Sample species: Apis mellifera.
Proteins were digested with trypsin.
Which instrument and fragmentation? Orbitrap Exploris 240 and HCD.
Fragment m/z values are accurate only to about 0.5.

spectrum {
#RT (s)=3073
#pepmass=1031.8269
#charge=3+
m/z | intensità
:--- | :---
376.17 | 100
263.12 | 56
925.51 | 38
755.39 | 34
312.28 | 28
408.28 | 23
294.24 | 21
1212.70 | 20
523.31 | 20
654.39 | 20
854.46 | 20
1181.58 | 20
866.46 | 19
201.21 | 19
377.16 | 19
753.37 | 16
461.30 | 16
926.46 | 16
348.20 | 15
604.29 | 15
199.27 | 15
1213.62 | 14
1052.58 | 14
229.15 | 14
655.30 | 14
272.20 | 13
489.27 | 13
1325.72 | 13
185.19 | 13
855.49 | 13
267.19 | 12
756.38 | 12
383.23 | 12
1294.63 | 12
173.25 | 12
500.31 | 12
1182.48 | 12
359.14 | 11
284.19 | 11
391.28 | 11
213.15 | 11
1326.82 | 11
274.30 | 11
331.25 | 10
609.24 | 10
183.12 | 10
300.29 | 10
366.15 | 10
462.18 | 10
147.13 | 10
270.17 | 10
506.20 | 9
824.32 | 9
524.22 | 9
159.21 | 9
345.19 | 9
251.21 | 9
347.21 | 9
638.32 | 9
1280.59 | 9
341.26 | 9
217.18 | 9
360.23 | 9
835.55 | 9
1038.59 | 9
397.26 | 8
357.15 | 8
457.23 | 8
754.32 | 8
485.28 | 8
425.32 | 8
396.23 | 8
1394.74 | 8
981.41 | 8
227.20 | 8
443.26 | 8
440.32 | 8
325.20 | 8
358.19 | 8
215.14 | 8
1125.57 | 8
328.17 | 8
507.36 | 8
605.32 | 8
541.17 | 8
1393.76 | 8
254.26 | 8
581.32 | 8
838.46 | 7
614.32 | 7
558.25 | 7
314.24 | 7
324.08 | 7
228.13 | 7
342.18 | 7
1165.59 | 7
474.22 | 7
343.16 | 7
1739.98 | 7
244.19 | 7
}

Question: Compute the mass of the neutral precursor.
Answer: The neutral mass is 3092.459 Da, from (m/z − 1.00728) × 3.

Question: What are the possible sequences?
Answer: M[Oxidation]DLIDLEEEHIDAEVLSSLAVTMDNFK
Assignment confidence: very high, 99%

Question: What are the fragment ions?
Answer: 147.13 [y1+]; 263.12 [b2+]; 294.24 [y2+]; 348.20 [a3+]; 376.17 [b3+]; 377.16 [b3+ 13C]; 391.28 [y3-NH3+]; 408.28 [y3+]; 461.30 [a4+]; 489.27 [b4+]; 523.31 [y4+]; 524.22 [y4+ 13C]; 604.29 [b5+]; 605.32 [b5+ 13C]; 654.39 [y5+]; 755.39 [y6+]; 756.38 [y6+ 13C]; 835.55 [b14++]; 854.46 [y7+]; 855.49 [y7+ 13C]; 925.51 [y8+]; 926.46 [y8+ 13C]; 1038.59 [y9+]; 1125.57 [y10+]; 1212.70 [y11+]; 1325.72 [y12+]; 1326.82 [y12+ 13C]; 1739.98 [y16+]

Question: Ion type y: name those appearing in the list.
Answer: y1, y2, y3, y4, y5, y6, y7, y8, y9, y10, y11, y12 and y16.

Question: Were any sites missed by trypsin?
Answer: None present.

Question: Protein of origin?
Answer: vesicle-fusing ATPase (409377, A0A7M7GVC8), residues 424 to 450.